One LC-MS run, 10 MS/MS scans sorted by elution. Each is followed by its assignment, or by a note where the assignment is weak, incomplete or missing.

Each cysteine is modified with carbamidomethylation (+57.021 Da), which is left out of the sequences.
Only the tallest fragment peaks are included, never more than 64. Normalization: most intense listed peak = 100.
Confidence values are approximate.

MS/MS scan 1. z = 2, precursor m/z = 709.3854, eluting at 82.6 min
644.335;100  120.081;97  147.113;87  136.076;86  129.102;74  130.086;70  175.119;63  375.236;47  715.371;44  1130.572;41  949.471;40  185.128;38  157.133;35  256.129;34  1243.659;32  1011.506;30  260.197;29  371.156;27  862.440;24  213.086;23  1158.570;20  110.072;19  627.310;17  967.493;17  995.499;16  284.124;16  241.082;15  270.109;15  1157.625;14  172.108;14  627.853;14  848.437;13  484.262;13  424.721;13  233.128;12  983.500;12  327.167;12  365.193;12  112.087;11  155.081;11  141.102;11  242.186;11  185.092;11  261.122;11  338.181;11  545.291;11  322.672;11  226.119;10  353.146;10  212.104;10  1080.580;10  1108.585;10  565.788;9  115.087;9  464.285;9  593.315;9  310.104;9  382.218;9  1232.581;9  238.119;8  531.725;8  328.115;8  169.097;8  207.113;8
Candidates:
#1 YPAGRPNPTGFLK - high
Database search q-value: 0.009
Identified fragments:
mz,ion
112.087,imm R-NH3
120.081,imm F
129.102,y1-H2O
130.086,y1-NH3
136.076,imm Y
147.113,y1
226.119,PAG internal
233.128,a2
238.119,PTG-H2O internal
242.186,y2-H2O
256.129,PTG internal
260.197,y2
261.122,b2
382.218,PAGR internal
464.285,y4
545.291,b5
593.315,PAGRPN internal
627.853,y12(2+)
983.500,a10
1011.506,b10
1130.572,a11
1157.625,y11
1158.570,b11

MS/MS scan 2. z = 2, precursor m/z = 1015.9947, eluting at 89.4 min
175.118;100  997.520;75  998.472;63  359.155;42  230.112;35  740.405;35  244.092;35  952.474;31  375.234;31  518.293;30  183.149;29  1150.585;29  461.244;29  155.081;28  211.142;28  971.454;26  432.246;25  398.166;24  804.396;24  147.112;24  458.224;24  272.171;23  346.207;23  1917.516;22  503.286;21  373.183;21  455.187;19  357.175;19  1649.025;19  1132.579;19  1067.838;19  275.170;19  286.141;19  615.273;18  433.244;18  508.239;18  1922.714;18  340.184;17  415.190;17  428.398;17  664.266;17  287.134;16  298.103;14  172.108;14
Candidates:
#1 GPGGGEGAGGALPYSGVETAAGAK - fairly high
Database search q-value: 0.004
Identified fragments:
mz,ion
147.112,y1
155.081,b2
275.170,y3
346.207,y4
455.187,b6
518.293,y6

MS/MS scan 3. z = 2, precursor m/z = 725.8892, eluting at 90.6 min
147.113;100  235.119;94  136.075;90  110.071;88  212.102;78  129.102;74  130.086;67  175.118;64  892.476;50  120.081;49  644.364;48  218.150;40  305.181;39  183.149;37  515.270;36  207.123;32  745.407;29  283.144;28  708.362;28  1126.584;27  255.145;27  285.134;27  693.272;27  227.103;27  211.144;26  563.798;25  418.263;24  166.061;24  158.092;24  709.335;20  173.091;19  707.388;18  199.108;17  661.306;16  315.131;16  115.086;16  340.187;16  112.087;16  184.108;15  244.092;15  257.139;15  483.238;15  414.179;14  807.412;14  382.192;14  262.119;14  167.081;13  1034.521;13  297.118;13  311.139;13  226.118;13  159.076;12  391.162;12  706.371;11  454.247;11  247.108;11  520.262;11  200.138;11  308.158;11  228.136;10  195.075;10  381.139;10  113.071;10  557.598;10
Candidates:
#1 LPNPHFTPELSAK - high
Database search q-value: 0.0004
Identified fragments:
mz,ion
110.071,imm H
120.081,imm F
129.102,y1-H2O
130.086,y1-NH3
147.113,y1
159.076,SA internal
183.149,a2
184.108,PN-CO internal
199.108,TP internal
200.138,y2-H2O
207.123,PH-CO internal
211.144,b2
212.102,PN internal
218.150,y2
227.103,PE internal
235.119,PH internal
257.139,HF-CO internal
285.134,HF internal
305.181,y3
308.158,b3-NH3
340.187,PEL internal
418.263,y4
483.238,PHFT internal
515.270,y9(2+)
563.798,y10(2+)
644.364,y6
706.371,b6
745.407,y7
807.412,b7
892.476,y8
1126.584,y10

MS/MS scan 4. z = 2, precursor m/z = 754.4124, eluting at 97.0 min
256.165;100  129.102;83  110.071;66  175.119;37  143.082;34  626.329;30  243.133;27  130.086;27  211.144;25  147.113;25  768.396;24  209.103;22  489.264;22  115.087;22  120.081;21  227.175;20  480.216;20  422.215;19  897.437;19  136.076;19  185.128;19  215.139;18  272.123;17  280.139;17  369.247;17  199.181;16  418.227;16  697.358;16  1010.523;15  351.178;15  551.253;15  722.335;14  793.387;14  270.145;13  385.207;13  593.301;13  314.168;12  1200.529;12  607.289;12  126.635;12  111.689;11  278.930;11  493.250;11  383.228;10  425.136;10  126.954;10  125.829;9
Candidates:
#1 AALLELEAAHAAAEK - high
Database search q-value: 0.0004
Identified fragments:
mz,ion
110.071,imm H
115.087,a2
129.102,y1-H2O
130.086,y1-NH3
143.082,b2
147.113,y1
185.128,AL internal
199.181,LL-CO internal
209.103,AH internal
215.139,LE-CO internal
227.175,LL internal
243.133,LE internal
256.165,b3
272.123,EAA internal
280.139,AAH internal
314.168,LEA internal
351.178,AAHA internal
369.247,b4
385.207,LEAA internal
418.227,y4
489.264,y5
626.329,y6
697.358,y7
768.396,y8
897.437,y9
1010.523,y10

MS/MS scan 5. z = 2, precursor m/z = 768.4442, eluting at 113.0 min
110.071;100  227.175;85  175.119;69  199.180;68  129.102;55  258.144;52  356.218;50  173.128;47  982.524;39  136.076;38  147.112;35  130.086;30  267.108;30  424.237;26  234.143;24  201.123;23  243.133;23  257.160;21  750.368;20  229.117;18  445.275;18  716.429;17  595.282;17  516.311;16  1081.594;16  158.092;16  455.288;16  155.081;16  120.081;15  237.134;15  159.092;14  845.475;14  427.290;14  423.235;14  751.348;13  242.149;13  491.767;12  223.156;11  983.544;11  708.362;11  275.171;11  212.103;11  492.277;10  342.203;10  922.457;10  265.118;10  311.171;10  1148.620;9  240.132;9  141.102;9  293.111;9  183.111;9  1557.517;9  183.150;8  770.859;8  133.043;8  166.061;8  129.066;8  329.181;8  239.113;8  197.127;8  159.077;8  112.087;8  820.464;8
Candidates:
#1 LLEVVHESLAGLQK - high
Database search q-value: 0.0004
Identified fragments:
mz,ion
110.071,imm H
129.066,AG internal
129.102,y1-H2O
130.086,y1-NH3
147.112,y1
173.128,SL-CO internal
183.111,SL-H2O internal
199.180,a2
201.123,SL internal
227.175,b2
229.117,EV internal
237.134,VH internal
239.113,HE-CO internal
242.149,LQ internal
243.133,LE internal
257.160,y2-H2O
258.144,y2-NH3
267.108,HE internal
275.171,y2
329.181,SLAG internal
342.203,LEV internal
356.218,b3
423.235,y8(2+)
427.290,a4
445.275,y4
455.288,b4
491.767,y9(2+)
516.311,y5
716.429,y7
820.464,b7
845.475,y8
982.524,y9
1081.594,y10
1148.620,b11

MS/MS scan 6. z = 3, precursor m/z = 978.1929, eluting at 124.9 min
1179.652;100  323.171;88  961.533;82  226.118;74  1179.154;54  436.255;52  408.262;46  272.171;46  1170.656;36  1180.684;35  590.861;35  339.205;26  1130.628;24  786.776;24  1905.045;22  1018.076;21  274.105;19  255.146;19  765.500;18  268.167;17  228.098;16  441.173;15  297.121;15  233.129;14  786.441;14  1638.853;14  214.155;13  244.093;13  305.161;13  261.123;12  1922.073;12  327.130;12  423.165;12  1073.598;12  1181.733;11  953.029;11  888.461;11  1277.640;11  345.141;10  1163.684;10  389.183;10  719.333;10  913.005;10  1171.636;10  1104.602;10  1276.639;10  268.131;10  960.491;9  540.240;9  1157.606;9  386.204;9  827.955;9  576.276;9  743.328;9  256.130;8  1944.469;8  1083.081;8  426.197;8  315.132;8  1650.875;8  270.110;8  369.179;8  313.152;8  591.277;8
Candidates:
#1 GSSTGSVPPQLPAVSSANDASTRPALLVPR - fairly high
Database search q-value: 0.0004
Identified fragments:
mz,ion
255.146,y2-NH3
268.167,PAV internal
272.171,y2
274.105,DAS internal
315.132,b4-H2O
323.171,PPQ internal
339.205,PQL internal
436.255,PPQL internal
590.861,y11(2+)
765.500,y7
827.955,y16(2+)
913.005,y18(2+)
953.029,y19-NH3(2+)
961.533,y19(2+)
1018.076,y20(2+)
1073.598,y21-NH3(2+)
1130.628,y22(2+)
1163.684,y11-NH3
1170.656,y23-NH3(2+)
1179.154,y23(2+)
1179.652,y23(2+) iso1
1905.045,y19-NH3
1922.073,y19

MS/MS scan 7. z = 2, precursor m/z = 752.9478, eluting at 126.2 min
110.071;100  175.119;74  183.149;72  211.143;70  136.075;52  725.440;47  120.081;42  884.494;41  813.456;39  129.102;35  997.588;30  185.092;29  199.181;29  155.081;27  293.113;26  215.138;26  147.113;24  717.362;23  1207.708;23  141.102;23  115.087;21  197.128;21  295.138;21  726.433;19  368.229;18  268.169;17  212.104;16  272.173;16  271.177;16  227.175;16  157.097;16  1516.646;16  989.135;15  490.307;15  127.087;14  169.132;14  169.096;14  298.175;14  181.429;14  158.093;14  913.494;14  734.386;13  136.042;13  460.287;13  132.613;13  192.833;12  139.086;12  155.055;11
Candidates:
#1 LPSPLLASGAAAAPLR - fairly high
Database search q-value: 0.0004
Identified fragments:
mz,ion
158.093,y1-NH3
175.119,y1
183.149,a2
211.143,b2
271.177,y2-NH3
298.175,b3
368.229,y3-NH3
490.307,b5-H2O
726.433,y8
813.456,y9
884.494,y10
997.588,y11
1207.708,y13

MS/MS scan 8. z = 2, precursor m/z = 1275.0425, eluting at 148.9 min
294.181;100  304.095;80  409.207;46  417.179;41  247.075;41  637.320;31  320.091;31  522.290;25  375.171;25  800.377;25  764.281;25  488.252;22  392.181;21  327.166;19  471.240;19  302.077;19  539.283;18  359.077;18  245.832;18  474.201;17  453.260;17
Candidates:
#1 IGMDVASSEFYTEDGM[Oxidation]YDLDFK - medium
#2 IGM[Oxidation]DVASSEFYTEDGMYDLDFK - very low
Localization is not certain.
Identified fragments (best match):
mz,ion
247.075,MD internal
294.181,y2
304.095,GMD internal
320.091,DGM[Oxidation] internal
392.181,y3-NH3
409.207,y3
417.179,b4
522.290,y4
637.320,y5
800.377,y6

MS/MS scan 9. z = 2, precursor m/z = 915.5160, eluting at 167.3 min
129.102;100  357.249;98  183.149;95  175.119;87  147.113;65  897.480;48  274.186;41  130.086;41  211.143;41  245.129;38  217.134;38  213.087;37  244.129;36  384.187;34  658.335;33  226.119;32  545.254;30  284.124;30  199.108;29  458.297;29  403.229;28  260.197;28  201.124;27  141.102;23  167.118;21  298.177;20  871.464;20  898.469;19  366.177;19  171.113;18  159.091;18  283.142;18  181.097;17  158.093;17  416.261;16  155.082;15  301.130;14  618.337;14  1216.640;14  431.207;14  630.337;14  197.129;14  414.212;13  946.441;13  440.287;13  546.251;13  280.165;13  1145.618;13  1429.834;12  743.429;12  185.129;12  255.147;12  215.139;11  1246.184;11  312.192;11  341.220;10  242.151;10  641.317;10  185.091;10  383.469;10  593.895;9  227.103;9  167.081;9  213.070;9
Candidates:
#1 KDGTPFWNLLTVTPIK - fairly high
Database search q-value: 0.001
Identified fragments:
mz,ion
129.102,y1-H2O
130.086,y1-NH3
147.113,y1
159.091,imm W
226.119,b2-H2O
227.103,b2-NH3
244.129,b2
260.197,y2
280.165,VTP-H2O internal
283.142,b3-H2O
284.124,b3-NH3
298.177,VTP internal
312.192,TPI internal
341.220,NLL internal
357.249,y3
384.187,b4-H2O
414.212,WNL internal
431.207,PFW internal
440.287,y4-H2O
458.297,y4
545.254,PFWN internal
658.335,PFWNL internal
946.441,b8

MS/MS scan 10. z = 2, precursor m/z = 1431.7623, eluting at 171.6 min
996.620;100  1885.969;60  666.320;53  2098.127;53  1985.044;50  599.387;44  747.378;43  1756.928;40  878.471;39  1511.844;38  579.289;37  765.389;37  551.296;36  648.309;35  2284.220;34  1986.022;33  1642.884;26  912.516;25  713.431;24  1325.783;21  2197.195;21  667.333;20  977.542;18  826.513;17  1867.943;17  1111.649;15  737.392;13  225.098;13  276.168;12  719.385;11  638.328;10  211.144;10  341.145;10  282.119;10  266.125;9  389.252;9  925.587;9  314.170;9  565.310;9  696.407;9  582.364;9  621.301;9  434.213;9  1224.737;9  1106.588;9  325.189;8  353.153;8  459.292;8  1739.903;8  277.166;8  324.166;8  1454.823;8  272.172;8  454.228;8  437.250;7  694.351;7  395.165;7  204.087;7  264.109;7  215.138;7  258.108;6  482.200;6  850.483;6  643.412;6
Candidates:
#1 AIEAGHSVLVENMGETIDAVLNPIITR - high
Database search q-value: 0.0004
Identified fragments:
mz,ion
211.144,PI internal
215.138,TI internal
225.098,HS internal
258.108,EAG internal
264.109,GHS-H2O internal
266.125,AGH internal
276.168,y2
282.119,GHS internal
314.170,b3
324.166,HSV internal
325.189,LNP internal
389.252,y3
395.165,EAGH internal
437.250,HSVL internal
551.296,a6
579.289,b6
582.364,y5-NH3
599.387,y5
638.328,a7
648.309,b7-H2O
666.320,b7
667.333,b13-H2O(2+)
696.407,y6-NH3
713.431,y6
737.392,a8
747.378,b8-H2O
765.389,b8
826.513,y7
850.483,a9
878.471,b9
925.587,y8
977.542,b10
996.620,y9
1106.588,b11
1111.649,y10
1224.737,y11
1325.783,y12
1454.823,y13
1511.844,y14
1642.884,y15
1739.903,y16-NH3
1756.928,y16
1885.969,y17
1985.044,y18
2098.127,y19
2197.195,y20
2284.220,y21

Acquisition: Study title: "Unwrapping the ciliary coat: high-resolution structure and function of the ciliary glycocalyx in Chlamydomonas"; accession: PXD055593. Source organism: Chlamydomonas reinhardtii. The study characterises the ciliary glycocalyx of Chlamydomonas reinhardtii, whose main component is the mucin-like glycoprotein FMG1B, using cryo-EM, cryo-ET and proteomics, and compares wild type with fmg1b and fmg1a-fmg1b mutants. The runs deposited here are in-source CID LC-MS/MS analyses of isolated cilia from the wild-type strain, used to identify N-glycosites of FMG1B. The proteins underwent trypsin digestion. MS instrument: Q Exactive HF | fragmentation: HCD.